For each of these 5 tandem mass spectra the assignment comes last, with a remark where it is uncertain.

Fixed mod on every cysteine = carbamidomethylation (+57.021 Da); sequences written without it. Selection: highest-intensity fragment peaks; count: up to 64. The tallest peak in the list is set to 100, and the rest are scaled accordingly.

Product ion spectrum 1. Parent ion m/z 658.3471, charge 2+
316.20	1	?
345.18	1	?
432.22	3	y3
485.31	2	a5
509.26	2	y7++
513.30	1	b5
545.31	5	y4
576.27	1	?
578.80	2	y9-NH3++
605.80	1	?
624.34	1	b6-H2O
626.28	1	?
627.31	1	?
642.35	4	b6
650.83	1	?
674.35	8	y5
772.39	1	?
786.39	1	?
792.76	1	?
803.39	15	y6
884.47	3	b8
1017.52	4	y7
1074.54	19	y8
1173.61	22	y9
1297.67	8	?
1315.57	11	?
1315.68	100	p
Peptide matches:
1. AAVGK[hydroxyisobutyryl]EEIQER | 90%

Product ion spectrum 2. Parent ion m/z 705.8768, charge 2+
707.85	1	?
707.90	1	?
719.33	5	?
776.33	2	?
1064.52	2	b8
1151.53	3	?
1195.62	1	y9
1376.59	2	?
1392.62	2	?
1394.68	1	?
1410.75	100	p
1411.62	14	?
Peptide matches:
1. SKEEYQK[Lactyl]VLSK | 35%

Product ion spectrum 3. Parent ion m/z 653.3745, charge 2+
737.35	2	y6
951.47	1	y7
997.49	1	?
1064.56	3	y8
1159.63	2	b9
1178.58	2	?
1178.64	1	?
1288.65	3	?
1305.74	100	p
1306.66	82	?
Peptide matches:
1. KIIK[hydroxyisobutyryl]CLTSEK | 35%

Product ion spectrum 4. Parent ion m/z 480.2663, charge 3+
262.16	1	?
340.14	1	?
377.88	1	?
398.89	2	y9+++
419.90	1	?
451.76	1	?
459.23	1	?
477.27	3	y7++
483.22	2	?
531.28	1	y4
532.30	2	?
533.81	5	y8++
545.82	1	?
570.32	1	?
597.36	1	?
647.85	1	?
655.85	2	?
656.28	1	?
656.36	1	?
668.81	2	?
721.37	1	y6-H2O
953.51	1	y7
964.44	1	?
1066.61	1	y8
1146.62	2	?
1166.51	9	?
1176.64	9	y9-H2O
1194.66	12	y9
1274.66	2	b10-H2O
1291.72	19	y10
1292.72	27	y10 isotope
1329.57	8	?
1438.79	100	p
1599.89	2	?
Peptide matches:
1. FPQIK[hydroxyisobutyryl]AHPWTK | 85%

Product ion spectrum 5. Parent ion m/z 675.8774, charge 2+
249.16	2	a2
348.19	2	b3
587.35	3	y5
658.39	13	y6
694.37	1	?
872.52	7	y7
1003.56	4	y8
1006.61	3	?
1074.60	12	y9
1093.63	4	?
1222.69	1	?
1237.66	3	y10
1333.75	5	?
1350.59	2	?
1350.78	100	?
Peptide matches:
1. LYAMK[hydroxyisobutyryl]AEVLAR | 90%

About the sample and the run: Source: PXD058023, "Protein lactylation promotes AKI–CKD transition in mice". In terms of species, the sample is from Mus musculus. Digestion enzyme: trypsin. Measurements were performed with timsTOF Pro as the instrument. Multiply charged fragments may be listed at their singly charged m/z, since the data were charge-deconvoluted.